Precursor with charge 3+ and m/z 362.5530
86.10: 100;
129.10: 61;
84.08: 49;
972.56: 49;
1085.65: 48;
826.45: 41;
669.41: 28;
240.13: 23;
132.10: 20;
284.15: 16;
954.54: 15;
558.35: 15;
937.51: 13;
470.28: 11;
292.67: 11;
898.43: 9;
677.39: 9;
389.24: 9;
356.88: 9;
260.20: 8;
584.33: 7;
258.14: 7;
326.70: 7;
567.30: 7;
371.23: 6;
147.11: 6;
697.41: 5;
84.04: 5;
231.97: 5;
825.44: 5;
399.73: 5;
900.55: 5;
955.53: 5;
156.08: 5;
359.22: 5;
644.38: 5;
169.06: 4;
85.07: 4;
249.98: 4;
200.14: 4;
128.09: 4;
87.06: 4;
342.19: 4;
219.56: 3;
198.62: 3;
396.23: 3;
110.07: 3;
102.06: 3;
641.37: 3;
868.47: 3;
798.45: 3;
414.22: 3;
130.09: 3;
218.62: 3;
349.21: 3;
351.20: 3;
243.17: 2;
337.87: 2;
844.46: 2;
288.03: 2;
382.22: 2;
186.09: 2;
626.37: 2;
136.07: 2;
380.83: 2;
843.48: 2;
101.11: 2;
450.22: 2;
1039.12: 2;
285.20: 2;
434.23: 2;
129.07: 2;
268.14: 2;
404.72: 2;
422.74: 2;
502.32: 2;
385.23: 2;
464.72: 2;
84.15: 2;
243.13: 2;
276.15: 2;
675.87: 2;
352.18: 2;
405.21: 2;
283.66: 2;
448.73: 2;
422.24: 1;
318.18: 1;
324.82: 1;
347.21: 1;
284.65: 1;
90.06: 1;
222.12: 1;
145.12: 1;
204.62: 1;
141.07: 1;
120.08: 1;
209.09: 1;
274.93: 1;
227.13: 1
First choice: GQRKNIEKL
Estimated confidence: confident
PTMs: none
Monoisotopic mass: 1084.6353 Da
Backbone bonds with an ion: 7 of 8
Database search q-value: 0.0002
Organism: Homo sapiens
Measured neutral mass: 1084.637 Da
Order not shown by the fragments: G1-Q2
Assigned peaks: 86.10 imm. L/I, 84.08 imm. K-NH3, 826.45 b7, 669.41 a6, 132.10 y1, 284.15 b5-NH3++, 954.54 b8, 937.51 b8-NH3, 470.28 b4, 292.67 b5++, 389.24 y3, 356.88 p-NH3+++, 260.20 y2, 584.33 b5, 567.30 b5-NH3, 371.23 y3-H2O, 697.41 b6, 84.04 imm. E-H2O, 900.55 y7, 169.06 b2-NH3, 87.06 imm. N, 342.19 b3, 102.06 imm. E, 798.45 a7, 349.21 b6++, 243.17 y2-NH3, 186.09 b2, 101.11 imm. K, 404.72 b7-H2O++, 502.32 y4, 405.21 b7-NH3++, 283.66 b5-H2O++, 227.13 b4-NH3++

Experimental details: The sample under study is from Homo sapiens. Recorded for this sample: extract: MHC class I immunoprecipitated peptides. These are peptides measured without any protease digest. Instrument for these spectra: orbitrap.